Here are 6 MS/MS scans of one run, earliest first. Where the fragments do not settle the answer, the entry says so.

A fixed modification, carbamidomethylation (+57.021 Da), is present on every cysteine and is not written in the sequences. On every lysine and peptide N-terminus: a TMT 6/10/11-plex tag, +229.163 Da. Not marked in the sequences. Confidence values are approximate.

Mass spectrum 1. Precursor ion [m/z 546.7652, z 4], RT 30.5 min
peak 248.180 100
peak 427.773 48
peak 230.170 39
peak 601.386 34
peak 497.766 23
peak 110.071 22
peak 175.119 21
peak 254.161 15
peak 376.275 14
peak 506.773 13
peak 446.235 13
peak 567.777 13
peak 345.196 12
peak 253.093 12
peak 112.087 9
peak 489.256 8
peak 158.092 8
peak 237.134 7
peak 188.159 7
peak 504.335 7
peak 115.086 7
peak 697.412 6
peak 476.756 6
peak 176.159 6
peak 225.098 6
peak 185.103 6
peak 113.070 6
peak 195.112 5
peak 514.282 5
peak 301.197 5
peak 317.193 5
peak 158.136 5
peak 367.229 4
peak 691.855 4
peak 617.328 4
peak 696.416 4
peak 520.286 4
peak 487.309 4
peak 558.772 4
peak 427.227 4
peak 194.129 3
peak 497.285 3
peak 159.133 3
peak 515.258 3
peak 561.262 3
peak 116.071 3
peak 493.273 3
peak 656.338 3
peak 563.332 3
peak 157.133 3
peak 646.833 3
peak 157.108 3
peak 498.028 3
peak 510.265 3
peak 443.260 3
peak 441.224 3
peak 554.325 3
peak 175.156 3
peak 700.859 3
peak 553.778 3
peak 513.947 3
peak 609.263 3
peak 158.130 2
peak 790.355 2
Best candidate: DHS(+79.97)SSRPSS(+79.97)PRPQK - 35%; DHSSS(+79.97)RPSS(+79.97)PRPQK - 25%; DHSS(+79.97)SRPSS(+79.97)PRPQK - 20%
The peaks do not settle the modification site.
Fragment assignments (top candidate):
peak 248.180 100 <?>
peak 427.773 48 <y5²⁺>
peak 230.170 39 <cleaved tag>
peak 601.386 34 <y3>
peak 497.766 23 <?>
peak 110.071 22 <imm(H)>
peak 175.119 21 <?>
peak 254.161 15 <?>
peak 376.275 14 <y1>
peak 506.773 13 <?>
peak 446.235 13 <?>
peak 567.777 13 <?>
peak 345.196 12 <b1>
peak 253.093 12 <?>
peak 112.087 9 <imm(R-NH3)>
peak 489.256 8 <?>
peak 158.092 8 <?>
peak 237.134 7 <?>
peak 188.159 7 <?>
peak 504.335 7 <y2>
peak 115.086 7 <?>
peak 697.412 6 <?>
peak 476.756 6 <?>
peak 176.159 6 <?>
peak 225.098 6 <?>
peak 185.103 6 <?>
peak 113.070 6 <?>
peak 195.112 5 <?>
peak 514.282 5 <?>
peak 301.197 5 <y3²⁺>
peak 317.193 5 <?>
peak 158.136 5 <?>
peak 367.229 4 <?>
peak 691.855 4 <?>
peak 617.328 4 <?>
peak 696.416 4 <?>
peak 520.286 4 <?>
peak 487.309 4 <y2-NH3>
peak 558.772 4 <?>
peak 427.227 4 <?>
peak 194.129 3 <?>
peak 497.285 3 <?>
peak 159.133 3 <?>
peak 515.258 3 <?>
peak 561.262 3 <?>
peak 116.071 3 <?>
peak 493.273 3 <?>
peak 656.338 3 <?>
peak 563.332 3 <?>
peak 157.133 3 <?>
peak 646.833 3 <?>
peak 157.108 3 <?>
peak 498.028 3 <?>
peak 510.265 3 <?>
peak 443.260 3 <?>
peak 441.224 3 <b6-H3PO4²⁺>
peak 554.325 3 <y8-H3PO4²⁺>
peak 175.156 3 <?>
peak 700.859 3 <?>
peak 553.778 3 <?>
peak 513.947 3 <?>
peak 609.263 3 <?>
peak 158.130 2 <?>
peak 790.355 2 <?>

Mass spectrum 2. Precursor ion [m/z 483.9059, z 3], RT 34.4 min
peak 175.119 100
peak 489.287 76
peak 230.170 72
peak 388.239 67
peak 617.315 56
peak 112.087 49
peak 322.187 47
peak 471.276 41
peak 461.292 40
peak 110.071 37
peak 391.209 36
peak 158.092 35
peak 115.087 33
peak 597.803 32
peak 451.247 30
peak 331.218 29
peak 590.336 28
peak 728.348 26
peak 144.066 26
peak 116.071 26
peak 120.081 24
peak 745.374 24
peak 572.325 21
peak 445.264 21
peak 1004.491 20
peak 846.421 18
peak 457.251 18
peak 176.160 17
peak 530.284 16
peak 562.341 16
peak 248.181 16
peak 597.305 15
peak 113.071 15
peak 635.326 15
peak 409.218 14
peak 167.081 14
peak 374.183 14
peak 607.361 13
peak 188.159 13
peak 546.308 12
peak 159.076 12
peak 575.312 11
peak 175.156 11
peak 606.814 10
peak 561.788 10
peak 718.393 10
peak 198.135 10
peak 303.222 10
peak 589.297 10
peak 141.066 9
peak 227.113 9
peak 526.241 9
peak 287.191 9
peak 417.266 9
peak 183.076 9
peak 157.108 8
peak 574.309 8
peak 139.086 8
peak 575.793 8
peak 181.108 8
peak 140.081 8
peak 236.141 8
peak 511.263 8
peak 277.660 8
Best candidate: TGTTQSRS(+79.97)FR - 60%; TGTTQS(+79.97)RSFR - 35%
The peaks do not settle the modification site.
Fragment assignments (top candidate):
peak 175.119 100 <y1>
peak 489.287 76 <b3>
peak 230.170 72 <cleaved tag>
peak 388.239 67 <b2>
peak 617.315 56 <?>
peak 112.087 49 <imm(R-NH3)>
peak 322.187 47 <y2>
peak 471.276 41 <b3-H2O>
peak 461.292 40 <a3>
peak 110.071 37 <?>
peak 391.209 36 <y3-H3PO4>
peak 158.092 35 <y1-NH3>
peak 115.087 33 <?>
peak 597.803 32 <?>
peak 451.247 30 <precursor-H3PO4³⁺>
peak 331.218 29 <b1>
peak 590.336 28 <b4>
peak 728.348 26 <?>
peak 144.066 26 <?>
peak 116.071 26 <?>
peak 120.081 24 <imm(F)>
peak 745.374 24 <?>
peak 572.325 21 <b4-H2O>
peak 445.264 21 <?>
peak 1004.491 20 <?>
peak 846.421 18 <?>
peak 457.251 18 <?>
peak 176.160 17 <?>
peak 530.284 16 <?>
peak 562.341 16 <a4>
peak 248.181 16 <?>
peak 597.305 15 <?>
peak 113.071 15 <?>
peak 635.326 15 <?>
peak 409.218 14 <?>
peak 167.081 14 <?>
peak 374.183 14 <?>
peak 607.361 13 <?>
peak 188.159 13 <?>
peak 546.308 12 <?>
peak 159.076 12 <int(GT)>
peak 575.312 11 <?>
peak 175.156 11 <?>
peak 606.814 10 <?>
peak 561.788 10 <?>
peak 718.393 10 <b5>
peak 198.135 10 <?>
peak 303.222 10 <a1>
peak 589.297 10 <?>
peak 141.066 9 <int(GT-H2O)>
peak 227.113 9 <?>
peak 526.241 9 <?>
peak 287.191 9 <?>
peak 417.266 9 <?>
peak 183.076 9 <?>
peak 157.108 8 <y1-H2O>
peak 574.309 8 <?>
peak 139.086 8 <?>
peak 575.793 8 <?>
peak 181.108 8 <?>
peak 140.081 8 <?>
peak 236.141 8 <?>
peak 511.263 8 <y9-H3PO4²⁺>
peak 277.660 8 <?>

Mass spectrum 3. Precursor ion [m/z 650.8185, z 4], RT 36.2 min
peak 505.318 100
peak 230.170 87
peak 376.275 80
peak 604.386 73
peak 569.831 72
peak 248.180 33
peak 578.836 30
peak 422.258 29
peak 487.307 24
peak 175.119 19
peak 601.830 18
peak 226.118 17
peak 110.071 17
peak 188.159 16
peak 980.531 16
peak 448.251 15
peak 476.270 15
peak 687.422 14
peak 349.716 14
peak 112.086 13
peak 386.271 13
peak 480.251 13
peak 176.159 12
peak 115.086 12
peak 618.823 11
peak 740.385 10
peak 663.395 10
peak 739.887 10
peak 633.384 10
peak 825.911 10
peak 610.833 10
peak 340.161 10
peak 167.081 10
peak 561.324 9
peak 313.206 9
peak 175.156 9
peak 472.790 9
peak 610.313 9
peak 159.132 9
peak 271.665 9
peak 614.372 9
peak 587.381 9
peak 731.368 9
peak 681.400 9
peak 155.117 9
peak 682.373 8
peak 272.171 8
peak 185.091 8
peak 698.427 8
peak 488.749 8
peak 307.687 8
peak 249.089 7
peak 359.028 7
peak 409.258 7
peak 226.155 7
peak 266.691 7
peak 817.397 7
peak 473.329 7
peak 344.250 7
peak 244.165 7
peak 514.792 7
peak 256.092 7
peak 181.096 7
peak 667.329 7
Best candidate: RSRS(+79.97)PTPQNQDGDTM(+15.99)VEK - 80%; RS(+79.97)RSPTPQNQDGDTM(+15.99)VEK - 15%
The peaks do not settle the modification site.
Fragment assignments (top candidate):
peak 505.318 100 <y2>
peak 230.170 87 <cleaved tag>
peak 376.275 80 <y1>
peak 604.386 73 <y3>
peak 569.831 72 <?>
peak 248.180 33 <?>
peak 578.836 30 <?>
peak 422.258 29 <?>
peak 487.307 24 <y2-H2O>
peak 175.119 19 <?>
peak 601.830 18 <?>
peak 226.118 17 <?>
peak 110.071 17 <?>
peak 188.159 16 <?>
peak 980.531 16 <?>
peak 448.251 15 <?>
peak 476.270 15 <?>
peak 687.422 14 <y4-CH4SO>
peak 349.716 14 <b4-H3PO4²⁺>
peak 112.086 13 <imm(R-NH3)>
peak 386.271 13 <b1>
peak 480.251 13 <?>
peak 176.159 12 <?>
peak 115.086 12 <?>
peak 618.823 11 <?>
peak 740.385 10 <b11-H3PO4²⁺ M+1>
peak 663.395 10 <?>
peak 739.887 10 <b11-H3PO4²⁺>
peak 633.384 10 <?>
peak 825.911 10 <b13-H3PO4²⁺>
peak 610.833 10 <?>
peak 340.161 10 <int(PQN)>
peak 167.081 10 <?>
peak 561.324 9 <b8-H3PO4²⁺>
peak 313.206 9 <?>
peak 175.156 9 <?>
peak 472.790 9 <?>
peak 610.313 9 <b8²⁺>
peak 159.132 9 <?>
peak 271.665 9 <?>
peak 614.372 9 <?>
peak 587.381 9 <?>
peak 731.368 9 <b10²⁺>
peak 681.400 9 <?>
peak 155.117 9 <?>
peak 682.373 8 <b10-H3PO4²⁺>
peak 272.171 8 <?>
peak 185.091 8 <?>
peak 698.427 8 <b4-H3PO4>
peak 488.749 8 <b6-H2O²⁺>
peak 307.687 8 <?>
peak 249.089 7 <?>
peak 359.028 7 <?>
peak 409.258 7 <?>
peak 226.155 7 <?>
peak 266.691 7 <?>
peak 817.397 7 <?>
peak 473.329 7 <?>
peak 344.250 7 <?>
peak 244.165 7 <?>
peak 514.792 7 <?>
peak 256.092 7 <?>
peak 181.096 7 <?>
peak 667.329 7 <b9²⁺>

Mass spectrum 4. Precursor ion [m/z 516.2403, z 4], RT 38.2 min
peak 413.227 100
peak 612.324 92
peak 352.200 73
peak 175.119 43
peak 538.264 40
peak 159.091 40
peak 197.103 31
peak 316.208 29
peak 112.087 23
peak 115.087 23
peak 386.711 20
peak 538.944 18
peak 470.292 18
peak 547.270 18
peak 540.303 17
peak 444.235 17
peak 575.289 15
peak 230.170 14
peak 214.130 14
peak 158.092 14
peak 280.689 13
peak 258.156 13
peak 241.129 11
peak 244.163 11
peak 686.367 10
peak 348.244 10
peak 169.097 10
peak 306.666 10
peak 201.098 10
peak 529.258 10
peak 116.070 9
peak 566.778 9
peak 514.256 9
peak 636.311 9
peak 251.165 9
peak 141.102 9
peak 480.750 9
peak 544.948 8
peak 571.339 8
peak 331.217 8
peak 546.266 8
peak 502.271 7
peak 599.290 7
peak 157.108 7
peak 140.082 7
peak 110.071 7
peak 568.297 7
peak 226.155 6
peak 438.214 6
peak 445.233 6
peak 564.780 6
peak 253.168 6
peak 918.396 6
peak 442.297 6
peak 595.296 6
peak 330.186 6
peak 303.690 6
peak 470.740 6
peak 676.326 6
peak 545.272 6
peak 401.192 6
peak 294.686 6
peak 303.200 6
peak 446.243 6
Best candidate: TRTDS(+79.97)TSDGRPAWM(+15.99)R - 75%; TRTDSTS(+79.97)DGRPAWM(+15.99)R - 15%
The peaks do not settle the modification site.
Fragment assignments (top candidate):
peak 413.227 100 <y7-CH4SO²⁺>
peak 612.324 92 <y5-CH4SO>
peak 352.200 73 <b4²⁺>
peak 175.119 43 <y1>
peak 538.264 40 <b8-H3PO4²⁺>
peak 159.091 40 <imm(W)>
peak 197.103 31 <?>
peak 316.208 29 <?>
peak 112.087 23 <imm(R-NH3)>
peak 115.087 23 <?>
peak 386.711 20 <b5-H3PO4²⁺>
peak 538.944 18 <?>
peak 470.292 18 <b2-NH3>
peak 547.270 18 <?>
peak 540.303 17 <?>
peak 444.235 17 <y3-CH4SO>
peak 575.289 15 <?>
peak 230.170 14 <cleaved tag>
peak 214.130 14 <?>
peak 158.092 14 <y1-NH3>
peak 280.689 13 <?>
peak 258.156 13 <y2-CH4SO>
peak 241.129 11 <?>
peak 244.163 11 <b2²⁺>
peak 686.367 10 <b4-NH3>
peak 348.244 10 <?>
peak 169.097 10 <?>
peak 306.666 10 <?>
peak 201.098 10 <?>
peak 529.258 10 <?>
peak 116.070 9 <?>
peak 566.778 9 <b9-H3PO4²⁺>
peak 514.256 9 <?>
peak 636.311 9 <?>
peak 251.165 9 <?>
peak 141.102 9 <?>
peak 480.750 9 <b7-H3PO4²⁺>
peak 544.948 8 <?>
peak 571.339 8 <b3-NH3>
peak 331.217 8 <b1>
peak 546.266 8 <?>
peak 502.271 7 <?>
peak 599.290 7 <?>
peak 157.108 7 <y1-H2O>
peak 140.082 7 <?>
peak 110.071 7 <?>
peak 568.297 7 <?>
peak 226.155 6 <?>
peak 438.214 6 <?>
peak 445.233 6 <y7²⁺>
peak 564.780 6 <?>
peak 253.168 6 <?>
peak 918.396 6 <?>
peak 442.297 6 <?>
peak 595.296 6 <?>
peak 330.186 6 <?>
peak 303.690 6 <?>
peak 470.740 6 <?>
peak 676.326 6 <y5>
peak 545.272 6 <?>
peak 401.192 6 <?>
peak 294.686 6 <b3²⁺>
peak 303.200 6 <?>
peak 446.243 6 <?>

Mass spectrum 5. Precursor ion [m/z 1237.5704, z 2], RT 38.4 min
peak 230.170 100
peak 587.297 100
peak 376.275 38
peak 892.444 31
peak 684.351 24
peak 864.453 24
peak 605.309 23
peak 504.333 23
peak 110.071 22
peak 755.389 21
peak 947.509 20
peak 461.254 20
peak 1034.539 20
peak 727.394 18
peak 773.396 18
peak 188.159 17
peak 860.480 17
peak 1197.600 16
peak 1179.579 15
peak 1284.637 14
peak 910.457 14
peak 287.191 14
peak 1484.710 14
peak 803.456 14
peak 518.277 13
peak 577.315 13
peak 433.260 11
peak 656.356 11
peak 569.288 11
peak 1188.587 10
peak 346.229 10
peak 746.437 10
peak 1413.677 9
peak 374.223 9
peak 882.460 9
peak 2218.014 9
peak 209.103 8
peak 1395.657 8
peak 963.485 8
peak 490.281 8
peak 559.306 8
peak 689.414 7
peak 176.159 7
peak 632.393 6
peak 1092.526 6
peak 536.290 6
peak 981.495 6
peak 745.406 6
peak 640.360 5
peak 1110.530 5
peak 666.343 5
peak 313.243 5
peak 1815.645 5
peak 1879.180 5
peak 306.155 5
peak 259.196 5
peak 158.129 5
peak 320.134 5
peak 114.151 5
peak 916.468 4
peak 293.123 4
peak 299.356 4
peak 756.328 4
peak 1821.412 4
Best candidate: GSSGSPAHAES(+79.97)YSSGGGGQQK - 75%; GSSGS(+79.97)PAHAESYSSGGGGQQK - 20%
The peaks do not settle the modification site.
Fragment assignments (top candidate):
peak 230.170 100 <cleaved tag>
peak 587.297 100 <b5-H2O>
peak 376.275 38 <y1>
peak 892.444 31 <b8-H2O>
peak 684.351 24 <b6-H2O>
peak 864.453 24 <?>
peak 605.309 23 <b5>
peak 504.333 23 <y2>
peak 110.071 22 <imm(H)>
peak 755.389 21 <b7-H2O>
peak 947.509 20 <y8>
peak 461.254 20 <b3>
peak 1034.539 20 <y9>
peak 727.394 18 <?>
peak 773.396 18 <b7>
peak 188.159 17 <?>
peak 860.480 17 <y7>
peak 1197.600 16 <y10>
peak 1179.579 15 <?>
peak 1284.637 14 <?>
peak 910.457 14 <b8>
peak 287.191 14 <b1>
peak 1484.710 14 <?>
peak 803.456 14 <y6>
peak 518.277 13 <b4>
peak 577.315 13 <a5>
peak 433.260 11 <a3>
peak 656.356 11 <?>
peak 569.288 11 <?>
peak 1188.587 10 <precursor-H3PO4²⁺>
peak 346.229 10 <a2>
peak 746.437 10 <y5>
peak 1413.677 9 <?>
peak 374.223 9 <b2>
peak 882.460 9 <a8>
peak 2218.014 9 <?>
peak 209.103 8 <int(AH)>
peak 1395.657 8 <y12-H3PO4>
peak 963.485 8 <b9-H2O>
peak 490.281 8 <a4>
peak 559.306 8 <?>
peak 689.414 7 <y4>
peak 176.159 7 <?>
peak 632.393 6 <y3>
peak 1092.526 6 <b10-H2O>
peak 536.290 6 <?>
peak 981.495 6 <b9>
peak 745.406 6 <a7>
peak 640.360 5 <?>
peak 1110.530 5 <b10>
peak 666.343 5 <?>
peak 313.243 5 <?>
peak 1815.645 5 <?>
peak 1879.180 5 <?>
peak 306.155 5 <int(PAH)>
peak 259.196 5 <a1>
peak 158.129 5 <?>
peak 320.134 5 <?>
peak 114.151 5 <?>
peak 916.468 4 <?>
peak 293.123 4 <?>
peak 299.356 4 <?>
peak 756.328 4 <?>
peak 1821.412 4 <?>

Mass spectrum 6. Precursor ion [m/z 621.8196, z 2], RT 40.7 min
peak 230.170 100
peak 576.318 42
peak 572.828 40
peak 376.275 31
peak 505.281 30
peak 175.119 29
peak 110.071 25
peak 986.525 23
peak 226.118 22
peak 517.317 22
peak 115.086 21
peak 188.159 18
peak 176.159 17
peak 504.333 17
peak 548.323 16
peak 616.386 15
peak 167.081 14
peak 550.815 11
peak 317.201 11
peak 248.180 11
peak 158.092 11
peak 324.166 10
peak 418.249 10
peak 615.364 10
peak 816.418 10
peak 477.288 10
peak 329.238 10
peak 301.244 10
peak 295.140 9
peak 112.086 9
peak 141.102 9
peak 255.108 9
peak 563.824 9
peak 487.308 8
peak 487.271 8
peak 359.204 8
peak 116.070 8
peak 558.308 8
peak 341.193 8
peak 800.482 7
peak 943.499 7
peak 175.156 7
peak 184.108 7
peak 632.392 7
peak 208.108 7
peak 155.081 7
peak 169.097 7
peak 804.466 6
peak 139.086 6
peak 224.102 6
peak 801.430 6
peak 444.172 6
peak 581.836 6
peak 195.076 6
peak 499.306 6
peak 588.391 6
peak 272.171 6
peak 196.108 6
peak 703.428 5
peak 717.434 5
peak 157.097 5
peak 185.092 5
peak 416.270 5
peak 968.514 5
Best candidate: VSTVTS(+79.97)PSR - 70%; VSTVTSPS(+79.97)R - 30%
The peaks do not settle the modification site.
Fragment assignments (top candidate):
peak 230.170 100 <cleaved tag>
peak 576.318 42 <?>
peak 572.828 40 <precursor-H3PO4²⁺>
peak 376.275 31 <?>
peak 505.281 30 <?>
peak 175.119 29 <y1>
peak 110.071 25 <?>
peak 986.525 23 <?>
peak 226.118 22 <?>
peak 517.317 22 <b3>
peak 115.086 21 <?>
peak 188.159 18 <?>
peak 176.159 17 <?>
peak 504.333 17 <?>
peak 548.323 16 <?>
peak 616.386 15 <b4>
peak 167.081 14 <?>
peak 550.815 11 <?>
peak 317.201 11 <?>
peak 248.180 11 <?>
peak 158.092 11 <y1-NH3>
peak 324.166 10 <?>
peak 418.249 10 <?>
peak 615.364 10 <?>
peak 816.418 10 <y8-H3PO4>
peak 477.288 10 <?>
peak 329.238 10 <b1>
peak 301.244 10 <a1>
peak 295.140 9 <?>
peak 112.086 9 <imm(R-NH3)>
peak 141.102 9 <?>
peak 255.108 9 <?>
peak 563.824 9 <?>
peak 487.308 8 <?>
peak 487.271 8 <?>
peak 359.204 8 <y3>
peak 116.070 8 <?>
peak 558.308 8 <?>
peak 341.193 8 <y3-H2O>
peak 800.482 7 <?>
peak 943.499 7 <?>
peak 175.156 7 <?>
peak 184.108 7 <?>
peak 632.392 7 <?>
peak 208.108 7 <?>
peak 155.081 7 <?>
peak 169.097 7 <?>
peak 804.466 6 <?>
peak 139.086 6 <?>
peak 224.102 6 <?>
peak 801.430 6 <?>
peak 444.172 6 <?>
peak 581.836 6 <?>
peak 195.076 6 <?>
peak 499.306 6 <b3-H2O>
peak 588.391 6 <a4>
peak 272.171 6 <?>
peak 196.108 6 <?>
peak 703.428 5 <?>
peak 717.434 5 <b5>
peak 157.097 5 <?>
peak 185.092 5 <?>
peak 416.270 5 <b2>
peak 968.514 5 <?>

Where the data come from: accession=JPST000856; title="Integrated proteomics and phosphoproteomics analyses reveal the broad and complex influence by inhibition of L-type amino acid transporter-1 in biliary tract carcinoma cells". This one is from Homo sapiens. Recorded for this sample: strain: KKU-100; material: biliary tract cancer cells; extract: IMAC phosphopeptide enrichment. Protease for the digest: trypsin. Measurements were performed with Q Exactive as the instrument.